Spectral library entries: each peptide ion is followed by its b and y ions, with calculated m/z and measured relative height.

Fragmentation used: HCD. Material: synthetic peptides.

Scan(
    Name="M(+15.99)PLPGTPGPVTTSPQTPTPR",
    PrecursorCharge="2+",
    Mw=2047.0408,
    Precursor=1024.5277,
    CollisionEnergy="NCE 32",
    peaks={245.095: (400, "b2"), 272.172: (20, "y2"), 358.180: (660, "b3"), 455.232: (20, "b4"), 470.272: (110, "y4"), 512.254: (20, "b5"), 571.320: (40, "y5"), 613.301: (100, "b6"), 641.344: (70, "y12²⁺"), 669.854: (20, "y13²⁺"), 718.381: (510, "y14²⁺"), 768.904: (60, "y15²⁺"), 796.431: (200, "y7"), 845.942: (380, "y17²⁺"), 883.463: (100, "y8"), 902.484: (80, "y18²⁺"), 984.511: (130, "y9"), 1085.559: (210, "y10"), 1184.627: (20, "y11"), 1281.680: (140, "y12"), 1338.701: (130, "y13"), 1435.754: (1000, "y14"), 1536.802: (50, "y15"), 1593.823: (70, "y16"), 1690.876: (680, "y17"), 1803.960: (30, "y18")}
)

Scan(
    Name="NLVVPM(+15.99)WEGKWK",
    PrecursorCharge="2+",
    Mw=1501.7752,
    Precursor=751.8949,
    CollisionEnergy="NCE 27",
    peaks={147.113: (20, "y1"), 228.134: (370, "b2"), 327.203: (890, "b3"), 333.192: (40, "y2"), 426.271: (220, "b4"), 518.309: (40, "y4"), 539.263: (270, "y8²⁺"), 588.797: (150, "y9²⁺"), 638.331: (120, "y10²⁺"), 647.351: (20, "y5"), 694.873: (20, "y11²⁺"), 833.430: (30, "y6"), 980.466: (20, "y7"), 1077.519: (1000, "y8"), 1176.587: (320, "y9"), 1275.655: (130, "y10")}
)

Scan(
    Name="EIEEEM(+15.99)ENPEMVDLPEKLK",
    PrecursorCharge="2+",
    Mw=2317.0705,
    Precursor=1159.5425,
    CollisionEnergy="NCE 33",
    peaks={147.113: (46, "y1"), 243.134: (115, "b2"), 260.197: (80, "y2"), 372.177: (126, "b3"), 388.292: (149, "y3"), 501.219: (115, "b4"), 517.334: (23, "y4"), 614.387: (1000, "y5"), 630.262: (149, "b5"), 727.471: (529, "y6"), 777.297: (34, "b6"), 842.498: (310, "y7"), 844.915: (57, "y14²⁺"), 906.340: (69, "b7"), 941.567: (218, "y8"), 973.958: (34, "y16²⁺"), 1020.383: (23, "b8"), 1038.479: (23, "y17²⁺"), 1072.607: (138, "y9"), 1201.650: (57, "y10"), 1298.702: (586, "y11"), 1412.745: (172, "y12"), 1541.788: (69, "y13"), 1688.823: (23, "y14")}
)

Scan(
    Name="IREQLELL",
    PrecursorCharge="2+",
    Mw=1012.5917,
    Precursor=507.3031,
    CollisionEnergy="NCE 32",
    peaks={132.102: (210, "y1"), 245.186: (160, "y2"), 264.150: (20, "b4²⁺"), 270.192: (10, "b2"), 320.692: (20, "b5²⁺"), 385.214: (20, "b6²⁺"), 399.235: (20, "b3"), 527.294: (180, "b4"), 640.378: (230, "b5"), 769.420: (1000, "b6"), 882.504: (240, "b7"), 900.515: (10, "y7")}
)

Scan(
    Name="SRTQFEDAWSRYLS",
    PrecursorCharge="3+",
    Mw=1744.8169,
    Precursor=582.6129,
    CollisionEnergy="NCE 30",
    peaks={106.050: (380, "y1"), 219.134: (160, "y2"), 432.696: (150, "b7²⁺"), 473.247: (440, "b4"), 620.315: (390, "b5"), 625.330: (1000, "y5"), 682.821: (680, "b11²⁺"), 749.358: (300, "b6"), 764.352: (790, "b12²⁺"), 811.410: (750, "y6"), 820.894: (360, "b13²⁺"), 864.385: (680, "b7"), 882.447: (260, "y7"), 935.422: (460, "b8"), 997.474: (320, "y8")}
)

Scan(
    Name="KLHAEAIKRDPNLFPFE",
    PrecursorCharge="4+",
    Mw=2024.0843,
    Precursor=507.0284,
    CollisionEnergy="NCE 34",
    peaks={148.060: (1000, "y1"), 242.186: (40, "b2"), 290.166: (10, "b5²⁺"), 295.129: (80, "y2"), 325.685: (20, "b6²⁺"), 379.245: (50, "b3"), 382.227: (20, "b7²⁺"), 392.182: (40, "y3"), 450.282: (10, "b4"), 458.593: (50, "b12³⁺"), 496.288: (170, "b13³⁺"), 545.311: (150, "b14³⁺"), 577.662: (50, "b15³⁺"), 579.325: (20, "b5"), 581.838: (30, "b10²⁺"), 630.365: (20, "b11²⁺"), 650.362: (20, "b6"), 687.386: (60, "b12²⁺"), 688.372: (30, "y11²⁺"), 743.928: (160, "b13²⁺"), 817.462: (170, "b14²⁺")}
)

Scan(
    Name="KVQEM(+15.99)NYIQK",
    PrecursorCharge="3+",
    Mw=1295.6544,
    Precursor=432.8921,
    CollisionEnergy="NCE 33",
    peaks={147.113: (1000, "y1"), 228.171: (111, "b2"), 275.171: (333, "y2"), 356.229: (244, "b3"), 388.255: (467, "y3"), 485.272: (356, "b4"), 551.319: (200, "y4"), 632.307: (111, "b5"), 665.362: (156, "y5"), 746.350: (222, "b6")}
)

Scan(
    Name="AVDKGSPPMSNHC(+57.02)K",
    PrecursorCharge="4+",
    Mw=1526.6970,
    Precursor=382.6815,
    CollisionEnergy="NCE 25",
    peaks={147.113: (30, "y1"), 171.113: (220, "b2"), 222.605: (20, "y3²⁺"), 279.626: (20, "y4²⁺"), 279.648: (20, "b6²⁺"), 286.140: (30, "b3"), 291.795: (20, "y7³⁺"), 307.143: (220, "y2"), 323.142: (110, "y5²⁺"), 324.146: (260, "y8³⁺"), 328.174: (40, "b7²⁺"), 388.663: (130, "y6²⁺"), 414.235: (10, "b4"), 414.862: (200, "y11³⁺"), 437.189: (1000, "y7²⁺"), 444.202: (140, "y3"), 453.204: (570, "y12³⁺"), 471.256: (20, "b5"), 485.715: (970, "y8²⁺"), 486.227: (600, "y13³⁺"), 529.231: (40, "y9²⁺"), 557.742: (220, "y10²⁺"), 558.245: (210, "y4"), 558.288: (480, "b6"), 621.790: (110, "y11²⁺"), 645.277: (680, "y5"), 655.341: (20, "b7"), 679.303: (80, "y12²⁺"), 776.318: (370, "y6"), 873.371: (280, "y7"), 970.423: (40, "y8")}
)

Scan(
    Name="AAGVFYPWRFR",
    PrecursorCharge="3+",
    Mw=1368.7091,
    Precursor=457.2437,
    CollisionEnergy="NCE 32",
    peaks={143.081: (200, "b2"), 175.119: (100, "y1"), 200.103: (100, "b3"), 299.171: (10, "b4"), 322.187: (30, "y2"), 381.214: (210, "y5²⁺"), 462.746: (160, "y6²⁺"), 536.280: (510, "y7²⁺"), 585.814: (100, "y8²⁺"), 614.325: (1000, "y9²⁺"), 649.843: (240, "y10²⁺"), 664.368: (10, "y4"), 761.421: (100, "y5"), 924.484: (20, "y6"), 1071.552: (20, "y7")}
)